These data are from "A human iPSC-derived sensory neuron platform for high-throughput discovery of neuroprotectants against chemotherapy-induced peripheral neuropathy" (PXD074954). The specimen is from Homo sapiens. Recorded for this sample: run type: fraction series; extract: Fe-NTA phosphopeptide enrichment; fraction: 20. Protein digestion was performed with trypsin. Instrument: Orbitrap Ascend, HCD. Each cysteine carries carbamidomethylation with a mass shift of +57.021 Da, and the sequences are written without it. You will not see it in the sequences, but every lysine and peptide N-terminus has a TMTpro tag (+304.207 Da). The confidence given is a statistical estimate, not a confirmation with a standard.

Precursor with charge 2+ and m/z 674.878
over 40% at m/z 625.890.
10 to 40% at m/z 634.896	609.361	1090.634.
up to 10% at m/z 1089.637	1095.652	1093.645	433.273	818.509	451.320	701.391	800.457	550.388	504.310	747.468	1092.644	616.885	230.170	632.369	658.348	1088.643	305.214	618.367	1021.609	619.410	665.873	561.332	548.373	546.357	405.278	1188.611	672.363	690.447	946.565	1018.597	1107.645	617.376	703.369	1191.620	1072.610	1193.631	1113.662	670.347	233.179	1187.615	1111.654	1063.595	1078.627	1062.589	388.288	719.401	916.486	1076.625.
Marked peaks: y1 +K at 451.320, y2 +V at 550.388, y6 at 916.486, b1 +Q at 433.273, b2 +A at 504.310, b3 +G at 561.332, b4 +A at 632.369, y3-H3PO4 at 619.410, y4-H3PO4 at 690.447, y5-H3PO4 at 747.468, y6-H3PO4 at 818.509, b5-H3PO4 at 701.391, b6-H3PO4 at 800.457, a1 at 405.278, p-H3PO4++ at 625.890, p-H2O++ at 665.873, intact tag at 305.214
Assignment: QAGAS[Phospho]VK [0.99]
Modifications: phosphorylation on S5; Elemental formula: C43[13C]14H100N11[15N]4O19P; Monoisotopic mass: 1347.7409 Da; Matched intensity: 56%; Bond coverage: 6 of 6; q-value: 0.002; Order taken from the database: none